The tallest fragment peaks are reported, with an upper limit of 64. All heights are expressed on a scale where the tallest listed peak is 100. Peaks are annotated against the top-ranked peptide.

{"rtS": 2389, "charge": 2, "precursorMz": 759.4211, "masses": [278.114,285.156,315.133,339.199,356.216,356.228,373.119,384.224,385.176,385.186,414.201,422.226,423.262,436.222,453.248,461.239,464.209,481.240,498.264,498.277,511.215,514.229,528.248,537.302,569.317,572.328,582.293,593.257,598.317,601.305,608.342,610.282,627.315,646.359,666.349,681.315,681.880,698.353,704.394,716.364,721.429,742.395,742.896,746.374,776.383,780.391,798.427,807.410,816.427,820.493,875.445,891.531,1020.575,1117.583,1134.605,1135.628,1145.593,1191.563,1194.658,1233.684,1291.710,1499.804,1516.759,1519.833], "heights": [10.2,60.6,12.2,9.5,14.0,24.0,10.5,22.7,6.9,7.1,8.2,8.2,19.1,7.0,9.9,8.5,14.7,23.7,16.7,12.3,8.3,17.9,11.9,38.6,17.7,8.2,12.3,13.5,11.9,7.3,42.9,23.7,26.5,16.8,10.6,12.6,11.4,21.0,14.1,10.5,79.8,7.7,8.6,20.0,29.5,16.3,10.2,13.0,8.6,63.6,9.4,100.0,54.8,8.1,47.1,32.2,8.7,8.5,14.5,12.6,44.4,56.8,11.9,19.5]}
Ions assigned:
y3 423.262
y4 537.302
y5 608.342
y6 721.429
y7 820.493
y8 891.531
y9 1020.575
y10 1134.605
y11 1233.684
b3 285.156
b4 384.224
b5 498.264
b6 627.315
b7 698.353
y6-NH3 704.394
y10-NH3 1117.583
b5-NH3 481.240
b6-NH3 610.282
b7-NH3 681.315
b8-NH3 780.391
a4 356.228
int NY 278.114
int NEA 315.133
int GNVN 385.186
int VNEA 414.201
Possible sequences:
  LGNVNEAVLANYLK: 99%
Chemical formula: C68H112N18O21 | Calculated monoisotopic mass: 1516.8249 Da | Precursor mass error: +1.8 ppm | Intensity explained: 58% | From protein: Flagellar motor switch protein FliG (fliG, Q04955) | Residues: 116-129 | Neutral mass: 1516.828 Da | Order taken from the database: L1-N3, Y12-K14

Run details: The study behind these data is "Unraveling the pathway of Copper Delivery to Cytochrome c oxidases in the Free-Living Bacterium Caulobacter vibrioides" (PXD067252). This sample is of Caulobacter vibrioides NA1000 origin. Sample details: strain: NA1000; material: whole cells. Protease: trypsin. Acquired on timsTOF Pro.